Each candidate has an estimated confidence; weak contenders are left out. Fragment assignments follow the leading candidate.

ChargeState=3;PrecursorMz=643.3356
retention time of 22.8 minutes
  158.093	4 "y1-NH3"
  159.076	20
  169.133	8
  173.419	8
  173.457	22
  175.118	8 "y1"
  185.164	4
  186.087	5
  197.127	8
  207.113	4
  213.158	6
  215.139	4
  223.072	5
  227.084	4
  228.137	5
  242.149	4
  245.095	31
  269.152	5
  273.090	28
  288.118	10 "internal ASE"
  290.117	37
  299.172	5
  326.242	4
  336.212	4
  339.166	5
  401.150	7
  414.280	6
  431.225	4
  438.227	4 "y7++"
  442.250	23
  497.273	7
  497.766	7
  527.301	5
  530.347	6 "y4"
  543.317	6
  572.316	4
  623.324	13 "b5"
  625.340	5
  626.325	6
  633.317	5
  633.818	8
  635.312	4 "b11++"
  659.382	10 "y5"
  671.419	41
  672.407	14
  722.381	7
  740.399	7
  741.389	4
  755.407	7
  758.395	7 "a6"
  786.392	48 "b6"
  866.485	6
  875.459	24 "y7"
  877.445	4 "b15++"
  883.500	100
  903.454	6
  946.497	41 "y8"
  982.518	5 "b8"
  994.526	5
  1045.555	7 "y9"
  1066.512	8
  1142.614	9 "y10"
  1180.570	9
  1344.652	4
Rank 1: KIM[Oxidation]YAYPVASEENIKR, probability 0.99
Mods: oxidation on M3
Elemental formula: C86H138N22O26S
Mass error: -1.2 ppm
Cleavages seen: 8 of 15
Measured neutral mass: 1926.985 Da

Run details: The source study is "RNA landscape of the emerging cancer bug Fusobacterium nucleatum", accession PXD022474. Taxon: Fusobacterium nucleatum subsp. nucleatum ATCC 23726. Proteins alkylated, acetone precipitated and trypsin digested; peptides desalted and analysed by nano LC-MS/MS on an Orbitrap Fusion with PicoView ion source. Sample conditions: strain: ATCC 23726. Enzyme used for proteolysis: trypsin. Precursors were fragmented using HCD; instrument: Orbitrap Fusion.